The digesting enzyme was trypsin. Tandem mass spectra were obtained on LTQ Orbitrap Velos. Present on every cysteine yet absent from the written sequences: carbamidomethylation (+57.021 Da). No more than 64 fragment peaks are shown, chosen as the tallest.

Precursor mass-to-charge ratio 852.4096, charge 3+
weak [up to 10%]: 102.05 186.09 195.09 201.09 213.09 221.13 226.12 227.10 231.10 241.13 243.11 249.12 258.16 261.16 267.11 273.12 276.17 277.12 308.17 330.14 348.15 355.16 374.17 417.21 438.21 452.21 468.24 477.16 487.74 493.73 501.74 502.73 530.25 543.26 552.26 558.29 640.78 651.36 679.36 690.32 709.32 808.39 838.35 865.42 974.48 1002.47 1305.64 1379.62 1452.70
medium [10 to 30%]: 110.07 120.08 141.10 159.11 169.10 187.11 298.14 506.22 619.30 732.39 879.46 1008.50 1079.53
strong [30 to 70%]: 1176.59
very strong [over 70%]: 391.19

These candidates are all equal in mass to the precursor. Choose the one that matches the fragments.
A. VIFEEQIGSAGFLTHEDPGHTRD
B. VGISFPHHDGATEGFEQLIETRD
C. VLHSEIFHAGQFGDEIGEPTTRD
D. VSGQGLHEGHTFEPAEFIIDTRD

Option D: VSGQGLHEGHTFEPAEFIIDTRD. Compare the matched b and y ions: 1 for A, 1 for B, 1 for C and 19 for D.

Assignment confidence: 99%
Fragment ions: 391.19 y3 | 1176.59 y10 | 879.46 y7 | 169.10 b2-H2O | 298.14 int(EPA) | 619.30 y5 | 110.07 Imm-H | 732.39 y6 | 1008.50 y8 | 120.08 Imm-F | 159.11 a2 | 187.11 b2 | 1079.53 y9 | 506.22 y4 | 273.12 y2-NH3 | 543.26 b11-H2O(2+) | 221.13 int(TF-CO) | 249.12 int(TF) | 501.74 b10(2+) | 808.39 b8 | 552.26 b11(2+) | 277.12 int(FE) | 258.16 int(TR) | 1379.62 b13 | 1305.64 y11 | 1002.47 b10 | 690.32 b13(2+) | 186.09 int(GQ) | 226.12 b3-H2O | 355.16 b4-NH3 | 330.14 int(SGQG) | 267.11 int(HE) | 679.36 b7 | 865.42 b9 | 1452.70 y12 | 201.09 int(AE) | 558.29 int(PAEFI) | 227.10 int(EP) | 374.17 y3-NH3 | 348.15 int(AEF) | 974.48 a10 | 651.36 a7 | 195.09 int(GH) | 308.17 int(GLH) | 243.11 int(GQG) | 102.05 Imm-E